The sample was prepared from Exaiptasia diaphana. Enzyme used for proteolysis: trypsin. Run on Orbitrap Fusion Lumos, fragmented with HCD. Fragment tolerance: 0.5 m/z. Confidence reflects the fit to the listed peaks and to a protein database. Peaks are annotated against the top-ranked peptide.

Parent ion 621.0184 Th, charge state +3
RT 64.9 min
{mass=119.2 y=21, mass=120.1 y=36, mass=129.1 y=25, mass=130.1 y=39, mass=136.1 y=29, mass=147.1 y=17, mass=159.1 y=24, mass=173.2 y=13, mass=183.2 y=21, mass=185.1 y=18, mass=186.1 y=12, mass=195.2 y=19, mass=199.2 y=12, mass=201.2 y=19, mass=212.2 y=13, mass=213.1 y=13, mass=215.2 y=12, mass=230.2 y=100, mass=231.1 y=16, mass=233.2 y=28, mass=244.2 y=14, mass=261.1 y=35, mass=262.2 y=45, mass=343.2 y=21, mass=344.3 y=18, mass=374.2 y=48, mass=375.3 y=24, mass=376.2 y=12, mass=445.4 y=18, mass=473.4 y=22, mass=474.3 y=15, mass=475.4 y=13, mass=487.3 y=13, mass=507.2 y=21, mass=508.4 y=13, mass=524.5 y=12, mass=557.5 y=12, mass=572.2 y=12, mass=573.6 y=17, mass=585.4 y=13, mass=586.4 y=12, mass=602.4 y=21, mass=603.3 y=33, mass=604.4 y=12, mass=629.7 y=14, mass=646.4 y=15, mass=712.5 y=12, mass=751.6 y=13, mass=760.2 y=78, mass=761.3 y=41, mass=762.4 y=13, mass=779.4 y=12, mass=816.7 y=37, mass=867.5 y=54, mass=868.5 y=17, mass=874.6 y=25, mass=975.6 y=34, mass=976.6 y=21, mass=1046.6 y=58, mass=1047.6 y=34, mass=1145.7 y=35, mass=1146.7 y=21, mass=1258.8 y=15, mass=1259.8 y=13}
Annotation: y1 +K (147.1), y5 (646.4), y7 +ID (874.6), y8 +T (975.6), y9 +A (1046.6), y10 +V (1145.7), y10^2+ (573.6), y11 +L (1258.8), y13^2+ +PY (760.2), y13^3+ (507.2), y14^2+ +L (816.7), b2 +TQ (230.2), b3 +L (343.2), b5 +PY (603.3), y1-17 (130.1), b5-18 (585.4), imm(Y) (136.1), b5 iso1 (604.4), y8 iso1 (976.6), y9 iso1 (1047.6), y10 iso1 (1146.7), y11 iso1 (1259.8)
Top hit: TQLPYLVATIDETLRK (confidence 0.99)
Modifications: none
Theoretical neutral mass: 1860.0357 Da
Precursor mass error: -1.2 ppm
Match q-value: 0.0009
Precursor neutral mass: 1860.033 Da
Stretches of unproven order: T1-Q2, P4-Y5, I10-D11, E12-R15